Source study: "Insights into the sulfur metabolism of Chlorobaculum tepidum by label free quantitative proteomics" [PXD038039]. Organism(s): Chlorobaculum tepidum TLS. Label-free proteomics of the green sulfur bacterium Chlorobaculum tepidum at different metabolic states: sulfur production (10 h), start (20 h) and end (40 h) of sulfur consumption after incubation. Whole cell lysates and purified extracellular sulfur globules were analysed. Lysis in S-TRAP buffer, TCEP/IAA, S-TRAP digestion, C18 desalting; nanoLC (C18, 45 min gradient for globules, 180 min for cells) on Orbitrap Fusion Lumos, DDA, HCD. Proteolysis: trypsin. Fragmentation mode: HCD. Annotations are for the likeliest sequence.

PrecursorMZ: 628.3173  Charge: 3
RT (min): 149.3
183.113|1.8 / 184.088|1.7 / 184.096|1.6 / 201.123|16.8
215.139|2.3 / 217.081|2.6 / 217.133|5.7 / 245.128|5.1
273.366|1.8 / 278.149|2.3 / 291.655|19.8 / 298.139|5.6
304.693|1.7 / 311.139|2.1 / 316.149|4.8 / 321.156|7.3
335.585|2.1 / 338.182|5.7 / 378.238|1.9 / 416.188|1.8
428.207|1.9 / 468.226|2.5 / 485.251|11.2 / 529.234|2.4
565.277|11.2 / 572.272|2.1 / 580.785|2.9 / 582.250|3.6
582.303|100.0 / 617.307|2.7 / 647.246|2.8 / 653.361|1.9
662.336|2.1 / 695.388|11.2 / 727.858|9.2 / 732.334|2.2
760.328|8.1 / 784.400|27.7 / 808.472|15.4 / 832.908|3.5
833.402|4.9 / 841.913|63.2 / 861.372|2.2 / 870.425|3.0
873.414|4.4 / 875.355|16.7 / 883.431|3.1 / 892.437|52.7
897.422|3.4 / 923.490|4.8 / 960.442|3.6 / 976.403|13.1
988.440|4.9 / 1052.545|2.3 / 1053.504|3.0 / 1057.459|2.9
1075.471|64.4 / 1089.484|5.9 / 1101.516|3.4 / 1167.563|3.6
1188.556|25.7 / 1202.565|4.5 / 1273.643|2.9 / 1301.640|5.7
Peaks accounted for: 183.11 is b2-H2O+; 201.12 is b2+; 217.08 is int. TD; 217.13 is int. PF-CO; 245.13 is int. PF; 291.66 is y4++; 298.14 is b3-H2O+; 311.14 is int. FY; 316.15 is b3+; 321.16 is y2-NH3+; 338.18 is y2+; 468.23 is y3-NH3+; 485.25 is y3+; 529.23 is b9-H2O++; 565.28 is y4-NH3+; 582.30 is y4+; 662.34 is y10++; 695.39 is y5+; 727.86 is y11++; 784.40 is y12++; 808.47 is y6+; 832.91 is y13-H2O++; 833.40 is y13-NH3++; 841.91 is y13++; 883.43 is y14-H2O++; 892.44 is y14++; 923.49 is y7+; 960.44 is b8+; 1052.55 is y8+; 1057.46 is b9-H2O+; 1075.47 is b9+; 1167.56 is y9+; 1188.56 is b10+; 1273.64 is a11+; 1301.64 is b11+
Candidate peptides: {"VTDIMRDEDLLPFYR": "high, 99%"}
Chemical formula: C84H131N21O26S; Monoisotopic mass: 1881.9295 Da; Mass error: +0.3 ppm; Matched intensity: 82%; Bond coverage: 13 of 14; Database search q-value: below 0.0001; Source protein: Magnesium-protoporphyrin IX monomethyl ester oxidative cyclase, 66 kDa subunit (bchE, H2VFK1); Position in protein: 281-295